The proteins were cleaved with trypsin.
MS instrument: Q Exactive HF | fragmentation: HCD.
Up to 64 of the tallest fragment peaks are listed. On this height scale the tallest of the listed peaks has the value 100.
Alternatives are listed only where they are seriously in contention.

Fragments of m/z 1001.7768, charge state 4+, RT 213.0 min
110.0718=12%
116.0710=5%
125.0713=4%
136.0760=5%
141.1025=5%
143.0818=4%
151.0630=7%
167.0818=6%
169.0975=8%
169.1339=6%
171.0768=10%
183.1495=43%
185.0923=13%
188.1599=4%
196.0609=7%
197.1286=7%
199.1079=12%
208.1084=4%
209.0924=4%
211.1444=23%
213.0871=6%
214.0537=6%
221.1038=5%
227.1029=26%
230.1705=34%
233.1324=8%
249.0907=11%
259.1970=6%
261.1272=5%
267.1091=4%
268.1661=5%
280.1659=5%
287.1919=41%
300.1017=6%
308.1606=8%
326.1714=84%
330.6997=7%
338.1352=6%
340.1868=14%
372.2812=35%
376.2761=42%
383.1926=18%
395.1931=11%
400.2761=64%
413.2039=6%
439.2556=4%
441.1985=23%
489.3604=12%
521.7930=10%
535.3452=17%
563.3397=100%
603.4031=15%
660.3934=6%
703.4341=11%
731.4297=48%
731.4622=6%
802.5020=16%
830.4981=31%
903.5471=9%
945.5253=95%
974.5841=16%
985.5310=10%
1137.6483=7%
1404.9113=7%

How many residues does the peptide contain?
The peptide has 33 residues.

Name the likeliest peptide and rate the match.
(tmt)-GIYPAVDPLDSTSTM(ox)LQPEIVGAEHYATAQNIK(tmt), probability 0.99

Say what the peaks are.
imm H (110.0718), imm Y (136.0760), int(PA-CO) (141.1025), int(PA) (169.0975), int(PL-CO) (183.1495), int(DP-CO) (185.0923), int(PE-CO) (199.1079), int(PE-H2O) (209.0924), int(PL) (211.1444), int(DP) (213.0871), int(PE) (227.1029), tag ion (230.1705), int(M(ox)L-CO) (233.1324), int(TM(ox)) (249.0907), a1 (259.1970), int(M(ox)L) (261.1272), int(EH) (267.1091), int(PAV) (268.1661), b1 (287.1919), int(DPL) (326.1714), int(PEI) (340.1868), a2 (372.2812), y1 (376.2761), int(PAVD) (383.1926), b2 (400.2761), int(PLDS) (413.2039), int(PEIV) (439.2556), int(DPLD) (441.1985), y2 (489.3604), a3 (535.3452), b3 (563.3397), y3 (603.4031), b4 (660.3934), a5 (703.4341), b5 (731.4297), y4 (731.4622), y5 (802.5020), b6 (830.4981), y6 (903.5471), b7 (945.5253), y7 (974.5841), y16^2 (985.5310), y8 (1137.6483)

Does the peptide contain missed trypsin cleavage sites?
No, none.

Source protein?
ATP synthase subunit beta, chloroplastic (atpB, Q4G3C8), residues 343 to 375.